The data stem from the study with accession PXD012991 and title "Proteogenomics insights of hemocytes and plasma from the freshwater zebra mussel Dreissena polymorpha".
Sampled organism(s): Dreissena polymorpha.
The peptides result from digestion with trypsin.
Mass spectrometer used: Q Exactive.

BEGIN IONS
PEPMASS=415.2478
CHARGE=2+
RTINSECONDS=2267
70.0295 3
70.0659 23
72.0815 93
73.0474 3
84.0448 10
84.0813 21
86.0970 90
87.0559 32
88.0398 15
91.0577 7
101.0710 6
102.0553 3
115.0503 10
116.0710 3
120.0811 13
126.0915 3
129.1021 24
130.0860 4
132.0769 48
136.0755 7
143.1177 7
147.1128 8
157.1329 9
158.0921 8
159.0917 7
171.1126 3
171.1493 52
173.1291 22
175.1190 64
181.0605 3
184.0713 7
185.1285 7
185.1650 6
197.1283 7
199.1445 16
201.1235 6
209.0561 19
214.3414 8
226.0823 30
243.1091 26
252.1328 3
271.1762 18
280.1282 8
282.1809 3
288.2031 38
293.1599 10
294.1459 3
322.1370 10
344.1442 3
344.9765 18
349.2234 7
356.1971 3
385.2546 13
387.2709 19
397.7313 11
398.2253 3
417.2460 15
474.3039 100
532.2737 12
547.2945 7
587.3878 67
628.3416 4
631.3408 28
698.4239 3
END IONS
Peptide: NQLSVLR
Confidence: 0.99
Other contenders: none in contention
Modifications: none
Theoretical neutral mass: 828.4818 Da
Intensity explained: 56%
Bonds covered: 5 of 6
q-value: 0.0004
Taxon: Dreissena polymorpha
Stretches of unproven order: N1-Q2
Marked peaks: imm V (72.0815), imm Q-NH3 (84.0448), imm L/I (86.0970), a1 (87.0559), imm Q (101.0710), y1-NH3 (158.0921), LS-CO internal (173.1291), y1 (175.1190), LS internal (201.1235), b2-NH3 (226.0823), b2 (243.1091), y2-NH3 (271.1762), y2 (288.2031), y6-H2O++ (349.2234), b3 (356.1971), y3 (387.2709), y4 (474.3039), y5 (587.3878), y6-NH3 (698.4239)